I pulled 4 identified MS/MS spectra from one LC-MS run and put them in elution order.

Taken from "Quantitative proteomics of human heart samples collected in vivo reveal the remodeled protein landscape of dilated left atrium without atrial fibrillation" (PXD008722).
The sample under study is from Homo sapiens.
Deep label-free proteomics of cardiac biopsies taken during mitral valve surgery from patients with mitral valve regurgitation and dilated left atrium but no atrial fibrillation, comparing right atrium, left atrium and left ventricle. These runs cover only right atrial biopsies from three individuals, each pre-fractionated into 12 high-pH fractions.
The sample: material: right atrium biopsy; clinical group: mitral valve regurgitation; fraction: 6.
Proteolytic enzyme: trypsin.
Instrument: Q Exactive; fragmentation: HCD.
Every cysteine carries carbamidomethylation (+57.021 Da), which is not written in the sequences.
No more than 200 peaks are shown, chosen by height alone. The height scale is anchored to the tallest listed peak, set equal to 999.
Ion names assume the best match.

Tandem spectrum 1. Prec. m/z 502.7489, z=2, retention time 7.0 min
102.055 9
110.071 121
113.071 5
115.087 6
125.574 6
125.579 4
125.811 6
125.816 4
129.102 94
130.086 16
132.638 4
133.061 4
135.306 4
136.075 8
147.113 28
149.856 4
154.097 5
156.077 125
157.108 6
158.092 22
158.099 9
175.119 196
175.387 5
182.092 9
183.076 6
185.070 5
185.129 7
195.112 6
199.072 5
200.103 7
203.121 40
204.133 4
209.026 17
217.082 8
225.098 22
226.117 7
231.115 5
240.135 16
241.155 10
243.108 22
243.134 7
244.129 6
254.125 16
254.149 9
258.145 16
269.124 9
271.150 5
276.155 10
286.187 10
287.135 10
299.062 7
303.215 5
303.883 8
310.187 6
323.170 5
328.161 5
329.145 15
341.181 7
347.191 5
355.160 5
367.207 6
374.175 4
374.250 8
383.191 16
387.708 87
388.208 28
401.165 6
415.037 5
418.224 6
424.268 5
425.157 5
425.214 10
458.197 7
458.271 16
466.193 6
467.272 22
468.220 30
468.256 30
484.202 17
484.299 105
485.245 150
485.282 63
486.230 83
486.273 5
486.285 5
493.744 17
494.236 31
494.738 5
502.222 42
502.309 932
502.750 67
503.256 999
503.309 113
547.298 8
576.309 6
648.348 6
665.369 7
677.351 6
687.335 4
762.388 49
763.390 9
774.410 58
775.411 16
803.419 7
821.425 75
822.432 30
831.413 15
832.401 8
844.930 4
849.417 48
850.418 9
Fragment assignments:
- y(1), 156.077
- imm. H, 110.071
- a(7), 821.425
- p^2, 502.750
- b(6), 762.388
- b(7), 849.417
- p-NH3^2, 494.236
- a(7) 13C, 822.432
- y(2)-H2O, 225.098
- y(2), 243.108
- p-H2O^2, 493.744
- b(2)-NH3, 254.125
- b(7)-H2O, 831.413
- b(7)^2, 425.214
- b(7) 13C, 850.418
- b(6) 13C, 763.390
- imm. Y, 136.075
- b(7)-NH3, 832.401
- b(4), 547.298
- y(4), 458.197
- b(3)-NH3, 367.207
- internal-YTNS, 466.193
- b(5), 648.348
- b(2), 271.150
- p-NH3^2 13C, 494.738
Putative peptide: NRLYTNSH [probable]
Calculated mass: 1003.4835 Da | Precursor error: -0.3 ppm | Matched intensity: 17% | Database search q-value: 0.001 | Source protein: Eukaryotic translation elongation factor 1 epsilon-1 (EEF1E1, O43324) | Position in protein: 167-174 | Stretches of unproven order: N1-R2, L3-Y4

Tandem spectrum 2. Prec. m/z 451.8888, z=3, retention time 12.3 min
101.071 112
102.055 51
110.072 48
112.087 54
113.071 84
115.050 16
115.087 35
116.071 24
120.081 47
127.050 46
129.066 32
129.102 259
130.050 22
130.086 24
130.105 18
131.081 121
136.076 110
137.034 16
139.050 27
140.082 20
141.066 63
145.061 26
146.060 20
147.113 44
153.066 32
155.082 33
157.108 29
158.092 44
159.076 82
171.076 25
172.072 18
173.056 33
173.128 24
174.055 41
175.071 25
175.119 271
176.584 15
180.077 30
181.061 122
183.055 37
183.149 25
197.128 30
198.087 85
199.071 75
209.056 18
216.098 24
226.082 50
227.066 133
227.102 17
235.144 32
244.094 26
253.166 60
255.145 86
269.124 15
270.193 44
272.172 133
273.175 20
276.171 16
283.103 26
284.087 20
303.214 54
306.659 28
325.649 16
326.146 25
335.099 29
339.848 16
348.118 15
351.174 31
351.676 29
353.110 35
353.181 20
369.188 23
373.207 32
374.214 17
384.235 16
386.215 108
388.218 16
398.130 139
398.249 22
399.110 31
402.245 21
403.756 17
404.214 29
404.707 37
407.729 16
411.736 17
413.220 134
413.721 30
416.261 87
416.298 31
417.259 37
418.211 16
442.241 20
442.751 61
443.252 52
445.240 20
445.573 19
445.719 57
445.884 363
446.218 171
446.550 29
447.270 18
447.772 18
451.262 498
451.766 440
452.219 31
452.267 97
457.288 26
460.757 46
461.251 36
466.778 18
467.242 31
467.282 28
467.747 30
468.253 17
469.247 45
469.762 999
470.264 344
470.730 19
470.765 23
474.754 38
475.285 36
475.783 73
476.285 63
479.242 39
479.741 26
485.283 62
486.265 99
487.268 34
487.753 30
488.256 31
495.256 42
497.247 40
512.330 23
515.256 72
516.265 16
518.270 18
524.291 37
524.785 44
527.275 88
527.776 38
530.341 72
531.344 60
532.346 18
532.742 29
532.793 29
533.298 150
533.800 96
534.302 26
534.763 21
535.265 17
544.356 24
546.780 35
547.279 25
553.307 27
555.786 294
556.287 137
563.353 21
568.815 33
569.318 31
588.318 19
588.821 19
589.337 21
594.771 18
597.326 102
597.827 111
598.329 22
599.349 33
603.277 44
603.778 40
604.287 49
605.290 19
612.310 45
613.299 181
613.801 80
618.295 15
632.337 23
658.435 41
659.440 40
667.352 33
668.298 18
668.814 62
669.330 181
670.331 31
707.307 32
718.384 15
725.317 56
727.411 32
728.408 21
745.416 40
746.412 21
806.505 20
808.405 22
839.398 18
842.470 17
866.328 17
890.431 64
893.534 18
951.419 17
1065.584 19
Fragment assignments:
- y(8)^2, 469.762
- p-H2O^3, 445.884
- y(8)^2 13C, 470.264
- y(10)^2, 555.786
- y(1), 175.119
- y(6), 669.330
- y(11)^2, 613.299
- p-H2O^3 13C, 446.218
- b(4)-H2O, 398.130
- y(10)^2 13C, 556.287
- y(7)^2, 413.220
- b(2)-NH3, 227.066
- y(2), 272.172
- a(1), 101.071
- y(3), 386.215
- y(9)^2, 527.275
- y(2)-NH3, 255.145
- y(11)^2 13C, 613.801
- y(4), 515.256
- b(7)-NH3, 725.317
- imm. R-NH3, 112.087
- imm. E, 102.055
- b(2)-H2O, 226.082
- y(8)-H2O^2, 460.757
- y(5), 612.310
- y(1)-NH3, 158.092
- internal-LR, 270.193
- y(4)-H2O, 497.247
- y(9)^2 13C, 527.776
- y(7)-NH3^2, 404.707
- y(8)-NH3^2, 461.251
- y(10)-H2O^2, 546.780
- internal-GP, 155.082
- internal-DG, 173.056
- b(4)-NH3, 399.110
- y(6) 13C, 670.331
- y(7)^2 13C, 413.721
- y(7)-H2O^2, 404.214
- y(1)-H2O, 157.108
- p-H2O^3 13C2, 446.550
- b(10)-H2O^2, 532.742
- y(5)^2, 306.659
- b(2), 244.094
- b(3)-H2O, 283.103
- internal-DG-CO, 145.061
- y(10)-H2O^2 13C, 547.279
- a(2), 216.098
- y(3)-NH3, 369.188
- y(8)^2 13C2, 470.765
- y(7)-NH3, 808.405
- y(2) 13C, 273.175
- b(3)-NH3, 284.087
- internal-GDLR, 442.241
- y(9)-H2O^2, 518.270
- b(6)-NH3, 668.298
- b(8), 839.398
- b(9)-NH3, 951.419
- internal-PE, 227.102
- y(4) 13C, 516.265
Putative peptide: QDGDLRGPENPR [confident]
Calculated mass: 1352.6433 Da | Precursor error: +0.9 ppm | Matched intensity: 45% | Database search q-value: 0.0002 | Source protein: Muscular LMNA-interacting protein (MLIP, Q5VWP3) | Position in protein: 566-577 | Stretches of unproven order: none

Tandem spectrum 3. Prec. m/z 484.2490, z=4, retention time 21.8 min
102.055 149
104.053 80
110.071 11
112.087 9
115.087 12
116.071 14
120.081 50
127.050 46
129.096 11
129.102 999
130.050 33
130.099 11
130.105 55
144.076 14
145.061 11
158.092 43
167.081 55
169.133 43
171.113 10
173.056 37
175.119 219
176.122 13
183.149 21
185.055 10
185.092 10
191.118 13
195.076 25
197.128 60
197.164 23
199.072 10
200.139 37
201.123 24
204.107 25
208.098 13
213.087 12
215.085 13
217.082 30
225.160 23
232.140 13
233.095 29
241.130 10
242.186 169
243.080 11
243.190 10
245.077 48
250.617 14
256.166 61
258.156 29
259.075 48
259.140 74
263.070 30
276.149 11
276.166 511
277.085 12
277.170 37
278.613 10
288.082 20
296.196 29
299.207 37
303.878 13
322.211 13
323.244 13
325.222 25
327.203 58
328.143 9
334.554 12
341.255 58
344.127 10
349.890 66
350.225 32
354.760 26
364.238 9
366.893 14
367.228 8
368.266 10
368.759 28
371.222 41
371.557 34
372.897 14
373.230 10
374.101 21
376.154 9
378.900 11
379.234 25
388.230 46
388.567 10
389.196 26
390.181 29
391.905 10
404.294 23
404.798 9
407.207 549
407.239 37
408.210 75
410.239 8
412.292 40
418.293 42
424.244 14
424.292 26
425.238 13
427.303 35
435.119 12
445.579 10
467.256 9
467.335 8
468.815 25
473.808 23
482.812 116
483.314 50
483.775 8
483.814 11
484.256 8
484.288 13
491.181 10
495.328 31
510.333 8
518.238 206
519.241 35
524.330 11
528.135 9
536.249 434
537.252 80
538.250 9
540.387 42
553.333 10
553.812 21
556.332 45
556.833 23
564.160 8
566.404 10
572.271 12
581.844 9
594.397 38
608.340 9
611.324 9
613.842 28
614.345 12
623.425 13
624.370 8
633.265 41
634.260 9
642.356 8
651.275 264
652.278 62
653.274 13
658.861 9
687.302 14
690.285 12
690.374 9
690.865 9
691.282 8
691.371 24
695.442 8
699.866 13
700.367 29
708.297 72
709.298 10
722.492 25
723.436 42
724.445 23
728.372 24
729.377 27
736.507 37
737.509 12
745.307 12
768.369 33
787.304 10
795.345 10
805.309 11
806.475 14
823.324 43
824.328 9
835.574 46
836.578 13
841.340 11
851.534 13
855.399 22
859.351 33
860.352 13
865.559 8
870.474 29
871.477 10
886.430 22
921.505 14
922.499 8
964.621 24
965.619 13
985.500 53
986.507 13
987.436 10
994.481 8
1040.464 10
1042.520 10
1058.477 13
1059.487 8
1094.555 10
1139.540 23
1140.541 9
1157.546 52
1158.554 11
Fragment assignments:
- y(3), 407.207
- y(2), 276.166
- y(4), 536.249
- y(5), 651.275
- y(1), 175.119
- y(4)-H2O, 518.238
- b(2), 242.186
- imm. E, 102.055
- imm. M, 104.053
- y(4) 13C, 537.252
- y(3) 13C, 408.210
- y(2)-NH3, 259.140
- y(6), 708.297
- y(5) 13C, 652.278
- internal-PV, 197.128
- b(3), 341.255
- internal-DE, 245.077
- internal-EM[+15.9949]-H2O, 259.075
- b(8), 835.574
- b(10)^2, 556.332
- y(1)-NH3, 158.092
- internal-PV-CO, 169.133
- y(7), 823.324
- b(8)^2, 418.293
- b(5), 540.387
- y(5)-H2O, 633.265
- b(10)^3, 371.222
- b(4), 412.292
- y(2) 13C, 277.170
- internal-AK, 200.139
- internal-KVA, 299.207
- internal-DG, 173.056
- b(7), 736.507
- y(4)-H2O 13C, 519.241
- internal-KVAK, 427.303
- b(10)^3 13C, 371.557
- internal-DE-CO, 217.082
- internal-M[+15.9949]D, 263.070
- y(2)-H2O, 258.156
- y(3)-NH3, 390.181
- internal-MT, 233.095
- internal-PVV, 296.196
- b(7)^2, 368.759
- b(11)^2, 613.842
- internal-KPVV, 424.292
- y(3)-H2O, 389.196
- y(3)^2, 204.107
- internal-KPV, 325.222
- b(9), 964.621
- b(10)^2 13C, 556.833
- b(9)-H2O^2, 473.808
- b(2)-NH3, 225.160
- internal-DGD, 288.082
- internal-PVVEM[+15.9949]D, 687.302
- y(1) 13C, 176.122
- b(3)-H2O, 323.244
- b(8) 13C, 836.578
- internal-PVVE, 425.238
- b(9)^3, 322.211
- b(13)^2, 699.866
- b(9) 13C, 965.619
- internal-MT-H2O, 215.085
- internal-EM[+15.9949], 277.085
- b(11)^2 13C, 614.345
- y(6)-H2O, 690.285
- b(7) 13C, 737.509
- internal-M[+15.9949]DGD, 435.119
- internal-PVVEM[+15.9949], 572.271
- internal-DG-CO, 145.061
- y(7)-H2O, 805.309
- y(6) 13C, 709.298
- internal-VA, 171.113
- b(2) 13C, 243.190
- internal-VEM[+15.9949]D, 491.181
- imm. R-NH3, 112.087
- internal-VEM[+15.9949], 376.154
- y(7) 13C, 824.328
- b(13)-H2O^2, 690.865
- b(12)^2, 642.356
- y(6)-H2O 13C, 691.282
Putative peptide: IKVAKPVVEM[+15.9949]DGDEMTR [confident]
Calculated mass: 1932.9649 Da | Precursor error: +1.0 ppm | Matched intensity: 58% | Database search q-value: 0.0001 | Source protein: Isocitrate dehydrogenase [NADP], mitochondrial (IDH2, P48735) | Position in protein: 44-60 | Stretches of unproven order: I1-K2, P6-V7

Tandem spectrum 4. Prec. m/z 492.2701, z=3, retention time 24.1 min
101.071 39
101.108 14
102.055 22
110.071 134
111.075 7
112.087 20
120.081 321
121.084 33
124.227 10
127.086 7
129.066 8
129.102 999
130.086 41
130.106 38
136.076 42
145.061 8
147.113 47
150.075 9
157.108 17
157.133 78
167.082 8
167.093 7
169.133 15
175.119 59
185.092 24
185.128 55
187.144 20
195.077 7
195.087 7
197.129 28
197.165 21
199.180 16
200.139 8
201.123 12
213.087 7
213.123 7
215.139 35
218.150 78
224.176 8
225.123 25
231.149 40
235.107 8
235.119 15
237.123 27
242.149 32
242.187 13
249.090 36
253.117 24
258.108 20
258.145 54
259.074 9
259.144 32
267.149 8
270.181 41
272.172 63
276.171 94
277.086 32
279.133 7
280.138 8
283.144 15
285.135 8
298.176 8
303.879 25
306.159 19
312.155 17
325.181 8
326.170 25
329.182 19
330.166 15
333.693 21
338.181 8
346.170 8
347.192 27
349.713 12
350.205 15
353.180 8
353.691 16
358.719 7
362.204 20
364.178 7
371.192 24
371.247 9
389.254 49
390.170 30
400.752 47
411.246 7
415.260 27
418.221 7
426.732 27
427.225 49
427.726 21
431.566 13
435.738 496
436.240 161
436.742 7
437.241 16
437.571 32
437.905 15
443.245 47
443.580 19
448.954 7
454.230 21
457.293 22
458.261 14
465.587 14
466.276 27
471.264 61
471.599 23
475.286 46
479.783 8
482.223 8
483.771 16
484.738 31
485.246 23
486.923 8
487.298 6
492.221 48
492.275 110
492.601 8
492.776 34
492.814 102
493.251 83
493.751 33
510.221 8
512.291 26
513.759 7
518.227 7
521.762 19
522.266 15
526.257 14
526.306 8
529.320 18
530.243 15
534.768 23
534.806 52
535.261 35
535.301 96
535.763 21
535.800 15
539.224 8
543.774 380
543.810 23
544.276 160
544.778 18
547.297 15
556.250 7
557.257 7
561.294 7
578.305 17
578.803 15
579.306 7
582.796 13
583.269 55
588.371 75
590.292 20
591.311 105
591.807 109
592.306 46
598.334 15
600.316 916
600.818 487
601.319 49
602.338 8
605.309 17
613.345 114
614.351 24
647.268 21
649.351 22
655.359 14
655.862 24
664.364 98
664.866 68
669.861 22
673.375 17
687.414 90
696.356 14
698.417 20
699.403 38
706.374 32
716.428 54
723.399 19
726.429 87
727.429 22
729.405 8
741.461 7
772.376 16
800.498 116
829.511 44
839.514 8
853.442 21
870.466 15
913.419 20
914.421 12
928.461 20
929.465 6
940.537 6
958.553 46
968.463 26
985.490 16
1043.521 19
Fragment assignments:
- y(10)^2, 600.316
- y(7)^2, 435.738
- y(10)^2 13C, 600.818
- y(9)^2, 543.774
- imm. F, 120.081
- y(7)^2 13C, 436.240
- y(9)^2 13C, 544.276
- imm. H, 110.071
- y(10)-NH3^2, 591.807
- y(10)-H2O^2, 591.311
- y(11)^2, 664.364
- b(2), 276.171
- y(11)^2 13C, 664.866
- y(2), 272.172
- y(1), 175.119
- y(10)^2 13C2, 601.319
- b(3), 389.254
- y(7)-NH3^2, 427.225
- y(11)^3, 443.245
- y(10)-NH3^2 13C, 592.306
- internal-LT, 215.139
- y(9)-NH3^2, 535.261
- imm. F 13C, 121.084
- y(6)-NH3, 706.374
- b(2)-NH3, 259.144
- y(8)-NH3^2, 484.738
- internal-LT-H2O, 197.129
- y(7)-H2O^2, 426.732
- y(4)-NH3, 512.291
- y(8)-NH3, 968.463
- y(9)-H2O^2, 534.768
- y(5)-NH3, 649.351
- y(5)^2, 333.693
- y(7)-NH3, 853.442
- y(9)-NH3^2 13C, 535.763
- y(7)-NH3^2 13C, 427.726
- internal-LT-CO, 187.144
- b(8)-H2O, 928.461
- imm. R-NH3, 112.087
- y(6)^2, 362.204
- y(6), 723.399
- y(11)^3 13C, 443.580
- y(4), 529.320
- y(9)^2 13C2, 544.778
- internal-LTD-H2O, 312.155
- y(1)-H2O, 157.108
- y(8), 985.490
- y(6)-NH3^2, 353.691
- y(7), 870.466
- internal-LTD, 330.166
- y(11)-H2O^2, 655.359
- imm. K, 101.108
- internal-KLTD, 458.261
- internal-KL, 242.187
- b(3)-H2O, 371.247
- y(5)-NH3^2, 325.181
- y(7)^2 13C2, 436.742
- internal-GH-CO, 167.093
- y(3)-NH3, 411.246
- internal-GH, 195.087
- imm. H 13C, 111.075
- b(8)-H2O 13C, 929.465
Putative peptide: FKLTDFGHTRPR [confident]
Calculated mass: 1473.7841 Da | Precursor error: +3.0 ppm | Matched intensity: 51% | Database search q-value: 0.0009 | Source protein: Serine/threonine-protein kinase SBK2 (SBK2, P0C263) | Position in protein: 199-210 | Stretches of unproven order: T9-R10
Probable second peptide in the scan: M[+15.9949]ELQEIQLKEAK (3+, m/z 492.60): y(1) 147.113, y(2) 218.150, b(2) 277.086, y(3) 347.192, b(3) 390.170, y(4) 475.286, b(4) 518.227, y(5) 588.371, b(5) 647.268, y(6) 716.428, y(7) 829.511, y(8) 958.553